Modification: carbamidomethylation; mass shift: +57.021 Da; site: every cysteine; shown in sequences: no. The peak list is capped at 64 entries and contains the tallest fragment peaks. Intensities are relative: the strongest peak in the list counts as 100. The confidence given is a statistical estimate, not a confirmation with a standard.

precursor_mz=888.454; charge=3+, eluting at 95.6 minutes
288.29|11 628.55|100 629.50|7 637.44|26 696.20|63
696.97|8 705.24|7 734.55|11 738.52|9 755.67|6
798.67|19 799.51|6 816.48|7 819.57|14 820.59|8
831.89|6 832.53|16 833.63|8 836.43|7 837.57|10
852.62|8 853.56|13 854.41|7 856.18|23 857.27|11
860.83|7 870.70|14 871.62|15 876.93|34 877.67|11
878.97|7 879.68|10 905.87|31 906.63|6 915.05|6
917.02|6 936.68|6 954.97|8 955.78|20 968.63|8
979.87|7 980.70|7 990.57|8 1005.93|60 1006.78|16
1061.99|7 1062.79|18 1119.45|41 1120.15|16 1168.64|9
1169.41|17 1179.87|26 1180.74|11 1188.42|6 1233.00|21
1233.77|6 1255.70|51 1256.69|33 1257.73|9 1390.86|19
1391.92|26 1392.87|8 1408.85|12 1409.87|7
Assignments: none made
Peptide matches: unidentified
Measured neutral mass: 2662.340 Da

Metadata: In terms of species, the sample is from Homo sapiens. Recorded for this sample: material: carotid atherosclerotic plaque tissue; clinical group: carotid atherosclerosis; method: SDS-PAGE in-gel tryptic digest, label-free LC-MS/MS; fraction: gel band 5. The digesting enzyme was trypsin. The technique used to fragment the peptides was CID. Fragment masses are of low resolution, good to about 0.5 m/z.